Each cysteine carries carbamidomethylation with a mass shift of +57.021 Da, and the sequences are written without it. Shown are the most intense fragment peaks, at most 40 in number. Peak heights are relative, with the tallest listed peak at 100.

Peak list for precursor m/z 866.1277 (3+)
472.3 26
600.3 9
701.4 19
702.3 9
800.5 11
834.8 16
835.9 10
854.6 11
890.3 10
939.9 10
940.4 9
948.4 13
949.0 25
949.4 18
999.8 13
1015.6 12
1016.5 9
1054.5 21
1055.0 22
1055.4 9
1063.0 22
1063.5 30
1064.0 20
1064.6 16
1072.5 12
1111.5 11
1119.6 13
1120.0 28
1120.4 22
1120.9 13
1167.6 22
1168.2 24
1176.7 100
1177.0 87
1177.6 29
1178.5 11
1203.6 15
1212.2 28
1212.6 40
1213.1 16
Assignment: TQTAHPDSVLIVDFGSQVTQLIAR
Confidence: 90%
Mods: none
Molecular formula: C114H186N32O37
Precursor error: -1.7 ppm
Cleavages seen: 8 of 23
Precursor neutral mass: 2595.361 Da
Assignments:
| m/z | ion |
|---|---|
| 472.3 | y_4 |
| 600.3 | y_5 |
| 701.4 | y_6 |
| 702.3 | y_6 iso1 |
| 800.5 | y_7 |
| 834.8 | b_16++ |
| 948.4 | b_18++ |
| 1015.6 | y_9 |
| 1016.5 | y_9 iso1 |
| 1063.5 | b_20++ |
| 1072.5 | y_10 |
| 1120.0 | b_21++ |

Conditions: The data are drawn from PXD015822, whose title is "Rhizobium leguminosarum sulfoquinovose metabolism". The sample originates from Rhizobium cf. leguminosarum. The sample: material: whole cell lysate; treatment: sulfoquinovose. The proteins had been digested by trypsin. Fragmentation was carried out by CID, with LTQ Orbitrap Elite as the instrument. The fragment scans are low resolution (about ±0.5 m/z).